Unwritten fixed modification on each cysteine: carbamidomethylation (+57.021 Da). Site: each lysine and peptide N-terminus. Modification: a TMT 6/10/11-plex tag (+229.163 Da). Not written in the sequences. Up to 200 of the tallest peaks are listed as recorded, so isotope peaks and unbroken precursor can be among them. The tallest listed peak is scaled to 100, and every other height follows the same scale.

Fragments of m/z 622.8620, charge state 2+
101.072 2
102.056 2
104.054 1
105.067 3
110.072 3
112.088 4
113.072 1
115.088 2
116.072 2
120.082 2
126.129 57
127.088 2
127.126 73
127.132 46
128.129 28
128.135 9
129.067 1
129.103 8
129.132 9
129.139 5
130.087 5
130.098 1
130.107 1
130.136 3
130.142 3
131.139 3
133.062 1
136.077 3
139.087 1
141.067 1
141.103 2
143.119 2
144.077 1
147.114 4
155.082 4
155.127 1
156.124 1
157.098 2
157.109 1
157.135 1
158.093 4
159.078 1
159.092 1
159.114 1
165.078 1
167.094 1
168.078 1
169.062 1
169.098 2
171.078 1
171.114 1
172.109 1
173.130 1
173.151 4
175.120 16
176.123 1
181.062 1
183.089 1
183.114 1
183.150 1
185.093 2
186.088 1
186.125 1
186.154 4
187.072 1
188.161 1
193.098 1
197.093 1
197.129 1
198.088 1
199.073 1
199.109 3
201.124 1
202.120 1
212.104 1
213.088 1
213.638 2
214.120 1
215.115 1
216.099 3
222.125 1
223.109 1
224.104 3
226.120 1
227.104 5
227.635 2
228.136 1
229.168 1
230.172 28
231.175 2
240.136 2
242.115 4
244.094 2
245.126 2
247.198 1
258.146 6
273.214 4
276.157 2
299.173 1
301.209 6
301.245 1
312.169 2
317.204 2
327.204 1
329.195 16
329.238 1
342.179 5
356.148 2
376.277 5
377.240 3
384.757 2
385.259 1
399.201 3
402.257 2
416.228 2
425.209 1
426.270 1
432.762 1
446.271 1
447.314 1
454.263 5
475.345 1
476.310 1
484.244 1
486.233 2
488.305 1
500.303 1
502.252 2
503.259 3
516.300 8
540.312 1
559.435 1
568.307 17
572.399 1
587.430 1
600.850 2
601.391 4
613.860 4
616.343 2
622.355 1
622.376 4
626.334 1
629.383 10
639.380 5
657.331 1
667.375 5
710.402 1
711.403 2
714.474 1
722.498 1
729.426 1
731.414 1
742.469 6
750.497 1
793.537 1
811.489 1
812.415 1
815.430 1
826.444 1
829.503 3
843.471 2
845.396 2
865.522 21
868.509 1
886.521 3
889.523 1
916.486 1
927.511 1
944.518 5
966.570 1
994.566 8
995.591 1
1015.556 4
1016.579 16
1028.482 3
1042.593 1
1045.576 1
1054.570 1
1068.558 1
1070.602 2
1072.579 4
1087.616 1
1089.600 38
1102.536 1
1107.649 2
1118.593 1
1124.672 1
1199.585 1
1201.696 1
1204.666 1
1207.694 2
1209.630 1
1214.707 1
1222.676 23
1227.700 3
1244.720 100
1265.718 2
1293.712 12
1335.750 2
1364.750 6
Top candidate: ATNIISGPSR 99%
PTMs: only the fixed ones
Calculated monoisotopic mass: 1243.7087 Da
Error: +0.6 ppm
Cleavages seen: 8 of 9
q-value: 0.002
Protein: Hypothetical membrane spanning protein (H16_A2588, Q0K8K0)
Location: 193-202
Species: Cupriavidus necator
Fragment matches:
mz,ion
112.088,imm R-NH3
126.129,reporter ion
127.126,reporter ion
127.132,reporter ion
128.129,reporter ion
128.135,reporter ion
129.132,reporter ion
129.139,reporter ion
130.136,reporter ion
130.142,reporter ion
131.139,reporter ion
157.109,y1-H2O
158.093,y1-NH3
175.120,y1
176.123,y1 M+1
230.172,whole tag
231.175,whole tag M+1
245.126,y2-NH3
273.214,a1
301.209,b1
342.179,y3-NH3
399.201,y4-NH3
402.257,b2
416.228,y4
486.233,y5-NH3
488.305,a3
503.259,y5
516.300,b3
601.391,a4
613.860,p-H2O(2+)
616.343,y6
629.383,b4
714.474,a5
729.426,y7
742.469,b5
811.489,b6-H2O
826.444,y8-NH3
829.503,b6
843.471,y8
868.509,b7-H2O
886.521,b7
944.518,y9
1070.602,b9
1244.720,p

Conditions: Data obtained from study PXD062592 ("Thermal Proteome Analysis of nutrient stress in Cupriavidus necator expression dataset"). Source organism: Cupriavidus necator H16. The digestion used trypsin. The peptides were measured on Q Exactive. Multiply charged fragments may be listed at their singly charged m/z, since the data were charge-deconvoluted.